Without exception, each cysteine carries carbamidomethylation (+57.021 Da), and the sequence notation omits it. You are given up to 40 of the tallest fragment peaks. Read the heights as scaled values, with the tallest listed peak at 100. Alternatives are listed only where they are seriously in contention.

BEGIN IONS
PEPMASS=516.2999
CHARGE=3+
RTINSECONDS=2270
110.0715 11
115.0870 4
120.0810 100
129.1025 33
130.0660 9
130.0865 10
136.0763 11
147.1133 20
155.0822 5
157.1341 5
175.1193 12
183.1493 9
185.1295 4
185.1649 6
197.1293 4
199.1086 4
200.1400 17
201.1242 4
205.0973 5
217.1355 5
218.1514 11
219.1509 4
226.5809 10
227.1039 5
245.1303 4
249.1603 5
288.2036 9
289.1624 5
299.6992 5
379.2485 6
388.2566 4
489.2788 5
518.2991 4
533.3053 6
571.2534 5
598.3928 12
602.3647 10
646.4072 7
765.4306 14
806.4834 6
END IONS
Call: KLHPGGPFDPLGLAK [highly likely]
PTMs: none
Chemical formula: C73H115N19O18
Precursor error: +7.2 ppm
Bond coverage: 5 of 14
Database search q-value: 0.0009
Fragment matches: 110.0715 (H immonium); 120.0810 (F immonium); 129.1025 (y1-18); 130.0865 (y1-17); 147.1133 (y1); 155.0822 (internal PG); 157.1341 (internal LA-28); 185.1295 (internal LA); 200.1400 (y2-18); 201.1242 (y2-17); 217.1355 (internal PF-28); 218.1514 (y2); 245.1303 (internal PF); 299.6992 (y6^2+); 379.2485 (b3); 388.2566 (y4); 571.2534 (internal PGGPFD); 598.3928 (y6)

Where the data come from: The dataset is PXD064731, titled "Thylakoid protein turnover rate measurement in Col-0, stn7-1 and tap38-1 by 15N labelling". The biological material was derived from Arabidopsis thaliana. The digest was prepared with trypsin. Recorded with HCD fragmentation (instrument: Orbitrap Exploris 240).